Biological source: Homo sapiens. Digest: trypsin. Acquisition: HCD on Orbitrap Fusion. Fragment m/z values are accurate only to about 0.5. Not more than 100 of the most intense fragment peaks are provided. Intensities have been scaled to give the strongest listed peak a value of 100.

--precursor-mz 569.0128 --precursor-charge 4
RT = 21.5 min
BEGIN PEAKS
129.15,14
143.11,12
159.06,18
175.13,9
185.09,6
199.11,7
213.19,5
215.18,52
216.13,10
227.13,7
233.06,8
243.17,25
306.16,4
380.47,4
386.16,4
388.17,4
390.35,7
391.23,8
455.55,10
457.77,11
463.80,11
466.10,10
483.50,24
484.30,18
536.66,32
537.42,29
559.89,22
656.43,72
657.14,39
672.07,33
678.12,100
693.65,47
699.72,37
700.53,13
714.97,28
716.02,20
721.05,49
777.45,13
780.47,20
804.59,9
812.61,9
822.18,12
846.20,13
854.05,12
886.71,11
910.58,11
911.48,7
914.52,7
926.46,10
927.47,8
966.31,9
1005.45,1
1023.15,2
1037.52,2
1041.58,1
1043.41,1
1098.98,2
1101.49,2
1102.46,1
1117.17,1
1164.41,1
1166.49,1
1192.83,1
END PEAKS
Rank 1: LEM(+15.99)EM(+15.99)EAARHEHQVMLMR
Estimated probability: 80%
Could also be: LEM(+15.99)EMEAARHEHQVM(+15.99)LMR (prob. 10%); LEMEM(+15.99)EAARHEHQVM(+15.99)LMR (prob. 5%)
Too few site-determining ions to place the modification firmly.
Protein's organism: Homo sapiens
Precursor neutral mass: 2272.022 Da
Peak labels for the first candidate: y1+ 175.13, a2+ 215.18, b2+ 243.17, y2+ 306.16, b3+ 390.35, y7++ 457.77, y13+++ 536.66, y16+++ 678.12, y17+++ 721.05, y6+ 777.45, y13++ 804.59, y7+ 914.52